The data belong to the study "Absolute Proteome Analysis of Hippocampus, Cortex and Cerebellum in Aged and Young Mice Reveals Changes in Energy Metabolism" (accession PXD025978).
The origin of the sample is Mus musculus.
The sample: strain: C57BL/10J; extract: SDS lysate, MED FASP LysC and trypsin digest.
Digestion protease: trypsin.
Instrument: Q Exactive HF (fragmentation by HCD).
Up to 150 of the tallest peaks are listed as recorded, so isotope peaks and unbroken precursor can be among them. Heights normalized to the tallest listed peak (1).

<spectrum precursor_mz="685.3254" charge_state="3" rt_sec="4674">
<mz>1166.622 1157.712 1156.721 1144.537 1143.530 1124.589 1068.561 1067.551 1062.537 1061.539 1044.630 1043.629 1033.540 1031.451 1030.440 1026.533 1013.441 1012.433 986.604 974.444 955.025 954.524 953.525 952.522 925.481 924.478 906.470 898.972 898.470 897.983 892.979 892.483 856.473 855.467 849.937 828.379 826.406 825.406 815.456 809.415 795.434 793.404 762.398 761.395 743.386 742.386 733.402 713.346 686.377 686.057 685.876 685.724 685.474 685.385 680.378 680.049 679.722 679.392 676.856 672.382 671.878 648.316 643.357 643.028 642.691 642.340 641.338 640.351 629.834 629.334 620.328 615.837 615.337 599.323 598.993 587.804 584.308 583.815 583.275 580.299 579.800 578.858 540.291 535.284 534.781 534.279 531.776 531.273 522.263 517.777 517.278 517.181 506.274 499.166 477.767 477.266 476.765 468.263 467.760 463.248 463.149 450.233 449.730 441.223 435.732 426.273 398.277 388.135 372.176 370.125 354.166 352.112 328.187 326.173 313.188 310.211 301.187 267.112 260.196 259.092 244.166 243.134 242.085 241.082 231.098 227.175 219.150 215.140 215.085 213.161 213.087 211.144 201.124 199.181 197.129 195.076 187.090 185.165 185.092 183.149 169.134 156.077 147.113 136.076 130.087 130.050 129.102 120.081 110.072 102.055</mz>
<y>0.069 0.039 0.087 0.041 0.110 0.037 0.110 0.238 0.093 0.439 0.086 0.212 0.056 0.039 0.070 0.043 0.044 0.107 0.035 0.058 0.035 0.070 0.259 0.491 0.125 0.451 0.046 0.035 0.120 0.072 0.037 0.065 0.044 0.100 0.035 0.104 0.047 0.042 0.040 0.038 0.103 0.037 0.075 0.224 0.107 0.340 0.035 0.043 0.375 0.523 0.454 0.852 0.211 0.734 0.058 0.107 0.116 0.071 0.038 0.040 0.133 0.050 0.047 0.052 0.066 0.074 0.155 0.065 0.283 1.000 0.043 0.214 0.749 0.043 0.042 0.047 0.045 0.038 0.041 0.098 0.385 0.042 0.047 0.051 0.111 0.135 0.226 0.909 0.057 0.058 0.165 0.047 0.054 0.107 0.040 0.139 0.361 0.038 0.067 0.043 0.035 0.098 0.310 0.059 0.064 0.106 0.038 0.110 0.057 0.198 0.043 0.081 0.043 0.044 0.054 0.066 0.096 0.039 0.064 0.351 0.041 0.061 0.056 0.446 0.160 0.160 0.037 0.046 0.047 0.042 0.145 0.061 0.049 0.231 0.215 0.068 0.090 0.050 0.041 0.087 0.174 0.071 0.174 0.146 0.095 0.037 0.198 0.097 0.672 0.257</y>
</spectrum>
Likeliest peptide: EEEEEELVDPLTTVREH, probability 99%
Formula: C86H136N22O36
Monoisotopic mass: 2052.9488 Da
Precursor error: +2.7 ppm
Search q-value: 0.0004
Order not fixed by the main ion series: R15-E16
Fragment assignments: a1 102.055 | imm H 110.072 | y1 156.077 | a2 231.098 | b2-H2O 241.082 | b2-H2O isotope 242.085 | b2 259.092 | y2-H2O 267.112 | internal DPL 326.173 | internal LVD 328.187 | internal EEL-H2O 354.166 | b3-H2O 370.125 | internal EEL 372.176 | b3 388.135 | y3 441.223 | y8-H2O++ 467.760 | y8-H2O++ isotope 468.263 | y8++ 476.765 | y8++ isotope 477.266 | y8++ 2nd isotope 477.767 | b4-H2O 499.166 | b4 517.181 | y9++ 534.279 | y9++ isotope 534.781 | y9++ 2nd isotope 535.284 | y4 540.291 | y10++ 583.815 | y11++ 640.351 | y5 641.338 | y5 isotope 642.340 | y6 742.386 | y6 isotope 743.386 | y14-NH3++ 825.406 | y7 855.467 | y7 isotope 856.473 | y8 952.522 | y8 isotope 953.525 | y8 2nd isotope 954.524 | y9 1067.551 | y9 isotope 1068.561 | y10 1166.622